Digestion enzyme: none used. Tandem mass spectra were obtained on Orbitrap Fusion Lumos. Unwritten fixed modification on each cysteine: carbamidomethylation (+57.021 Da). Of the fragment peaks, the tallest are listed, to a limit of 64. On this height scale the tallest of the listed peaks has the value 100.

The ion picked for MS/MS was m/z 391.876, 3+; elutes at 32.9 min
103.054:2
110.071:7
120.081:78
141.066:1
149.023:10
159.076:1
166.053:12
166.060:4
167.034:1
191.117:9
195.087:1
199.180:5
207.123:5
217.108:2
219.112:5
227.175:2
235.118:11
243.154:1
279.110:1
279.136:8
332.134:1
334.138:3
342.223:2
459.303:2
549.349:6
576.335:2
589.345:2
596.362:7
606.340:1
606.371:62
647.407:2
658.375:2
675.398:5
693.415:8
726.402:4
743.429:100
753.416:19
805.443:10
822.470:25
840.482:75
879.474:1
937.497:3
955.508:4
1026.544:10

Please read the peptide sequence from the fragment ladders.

Precursor neutral mass is 1172.606 Da (m/z 391.876, charge state 3+).

y ladder from the C-terminus, baseline water + proton = 19.018:
y 549.349: +530.331 = a stretch of undetermined residues
y 606.371: +57.022 = G
y 743.429: +137.058 = H
y 840.482: +97.053 = P
y 955.508: +115.026 = D
y 1026.544: +71.036 = A
From the end of the y ladder to the whole peptide (MH+): 147.07 = F

The b ladder begins at 1.007 (a proton) and is read from the N-terminus:
b2 219.112: +218.105 = a gap, perhaps A + F
b3 334.138: +115.026 = D

So far the sequence reads FADPHG(530.331 Da), with masses in place of the unread parts.

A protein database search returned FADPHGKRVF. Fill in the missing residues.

KRVF weighs 530.333, for the gap of 530.331.
Its calculated mass is 1172.609 Da, and the precursor gives 1172.606.

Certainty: 0.99
Matched peaks: 549.35 y4; 606.37 y5; 743.43 y6; 840.48 y7; 955.51 y8; 1026.54 y9; 219.11 b2; 334.14 b3; 589.35 y5-NH3; 726.40 y6-NH3; 937.50 y8-H2O; 191.12 a2; 195.09 internal HG; 207.12 internal PH-CO; 235.12 internal PH; 342.22 internal GKR; 576.34 internal PHGKR; 110.07 imm(H); 120.08 imm(F)